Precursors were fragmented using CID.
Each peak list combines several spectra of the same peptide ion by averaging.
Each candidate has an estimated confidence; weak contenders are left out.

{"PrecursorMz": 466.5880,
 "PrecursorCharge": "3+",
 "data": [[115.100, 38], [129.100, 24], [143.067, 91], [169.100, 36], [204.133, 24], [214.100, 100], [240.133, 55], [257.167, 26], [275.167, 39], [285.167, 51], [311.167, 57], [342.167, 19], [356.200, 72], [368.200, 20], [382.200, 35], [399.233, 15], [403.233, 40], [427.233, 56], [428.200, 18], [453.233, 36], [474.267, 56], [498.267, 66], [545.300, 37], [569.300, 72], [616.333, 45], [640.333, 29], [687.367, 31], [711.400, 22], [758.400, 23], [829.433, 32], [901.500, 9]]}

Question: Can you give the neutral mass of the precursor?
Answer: Neutral mass: 1396.742 Da; formula: (m/z − 1.00728) × 3.

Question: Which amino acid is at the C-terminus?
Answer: Lysine, K.

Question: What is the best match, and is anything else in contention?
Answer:
* AAAAAAAAAAAAAAGAAGK 0.99

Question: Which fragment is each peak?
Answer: 129.100 [y1-H2O]; 204.133 [y2]; 275.167 [y3]; 285.167 [b4]; 356.200 [b5]; 399.233 [a6]; 403.233 [y5]; 427.233 [b6]; 474.267 [y6]; 498.267 [b7]; 545.300 [y7]; 569.300 [b8]; 616.333 [y8]; 640.333 [b9]; 687.367 [y9]; 711.400 [b10]; 758.400 [y10]; 829.433 [y11]

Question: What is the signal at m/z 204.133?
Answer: The annotation at m/z 204.133 is y2, which stands for the last 2 residues (GK), charge 1+.

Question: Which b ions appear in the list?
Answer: b4, b5, b6, b7, b8, b9 and b10.

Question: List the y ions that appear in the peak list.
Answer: y2, y3, y5, y6, y7, y8, y9, y10 and y11.